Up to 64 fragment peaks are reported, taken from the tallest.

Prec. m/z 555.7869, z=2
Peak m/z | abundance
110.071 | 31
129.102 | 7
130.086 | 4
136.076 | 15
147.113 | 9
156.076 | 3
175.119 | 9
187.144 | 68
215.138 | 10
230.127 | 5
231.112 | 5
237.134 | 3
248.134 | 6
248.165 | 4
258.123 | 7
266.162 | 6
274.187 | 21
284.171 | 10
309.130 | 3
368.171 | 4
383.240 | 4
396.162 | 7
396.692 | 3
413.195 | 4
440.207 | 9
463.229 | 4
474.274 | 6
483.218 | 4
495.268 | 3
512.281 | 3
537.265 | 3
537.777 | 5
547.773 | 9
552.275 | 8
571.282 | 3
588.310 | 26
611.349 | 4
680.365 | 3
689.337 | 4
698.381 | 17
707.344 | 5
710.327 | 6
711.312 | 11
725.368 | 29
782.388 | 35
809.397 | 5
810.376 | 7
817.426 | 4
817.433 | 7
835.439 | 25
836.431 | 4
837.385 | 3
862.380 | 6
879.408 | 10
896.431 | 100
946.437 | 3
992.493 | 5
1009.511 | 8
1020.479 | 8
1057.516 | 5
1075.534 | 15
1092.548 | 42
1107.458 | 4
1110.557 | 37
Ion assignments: imm. H = 110.071; y1-H2O = 129.102; y1-NH3 = 130.086; y1 = 147.113; y4-NH3^2 = 248.134; b2-H2O = 258.123; y2-H2O = 266.162; y2 = 284.171; y3 = 383.240; b3-NH3 = 396.162; b3 = 413.195; y4 = 512.281; y5 = 611.349; y6-H2O = 680.365; y6 = 698.381; b6-H2O = 710.327; b6-NH3 = 711.312; b7-H2O = 809.397; b7-NH3 = 810.376; y7-H2O = 817.433; y7 = 835.439
Likeliest peptide: QFHSVEVHK
Est. probability: 0.99
Elemental formula: C50H75N15O14 | Theoretical neutral mass: 1109.5618 Da | Intensity explained: 24% | Backbone bonds with an ion: 7 of 8 | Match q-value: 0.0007 | Residues the ladder does not order: Q1-F2

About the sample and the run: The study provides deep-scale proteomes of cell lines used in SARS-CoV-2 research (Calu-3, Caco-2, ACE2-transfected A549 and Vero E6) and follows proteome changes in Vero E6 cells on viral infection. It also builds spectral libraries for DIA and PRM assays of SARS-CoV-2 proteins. The sample was digested using trypsin. The spectra were recorded on Orbitrap Fusion Lumos.